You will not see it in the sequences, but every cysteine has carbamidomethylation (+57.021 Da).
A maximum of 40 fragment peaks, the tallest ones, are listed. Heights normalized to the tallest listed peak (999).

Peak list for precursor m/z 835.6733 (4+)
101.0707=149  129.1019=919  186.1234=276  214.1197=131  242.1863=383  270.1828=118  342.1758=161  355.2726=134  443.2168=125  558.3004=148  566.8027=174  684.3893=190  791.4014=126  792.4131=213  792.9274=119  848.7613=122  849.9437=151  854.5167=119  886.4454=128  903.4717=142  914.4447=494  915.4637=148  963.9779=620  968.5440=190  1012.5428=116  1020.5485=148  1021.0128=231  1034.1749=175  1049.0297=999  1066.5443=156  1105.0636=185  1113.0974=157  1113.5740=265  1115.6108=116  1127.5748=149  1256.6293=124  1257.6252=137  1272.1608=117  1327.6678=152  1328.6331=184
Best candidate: LKLEAELGNM[+15.9949]QGLVEDFKNKYEDEINKR, probable, 90%
Cleavages seen: 9 of 27
Protein: Keratin, type II cytoskeletal 8 (KRT8, P05787)
Protein's organism: Homo sapiens
Neutral mass: 3338.664 Da
Order not fixed by the main ion series: L1-K2, E4-E6, L7-N9, G12-L13, E15-D16, F17-R28
Fragment ions: 101.0707 (immonium Q) | 242.1863 (b2) | 270.1828 (internal GLV) | 355.2726 (b3) | 443.2168 (y7-H2O++) | 558.3004 (b10++) | 684.3893 (b6) | 791.4014 (y19+++) | 792.4131 (y12++) | 914.4447 (y14++) | 963.9779 (y15++) | 968.5440 (b9) | 1049.0297 (y17++) | 1328.6331 (y22++)

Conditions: Origin (species): Homo sapiens. Enzyme: trypsin. Fragmented by HCD.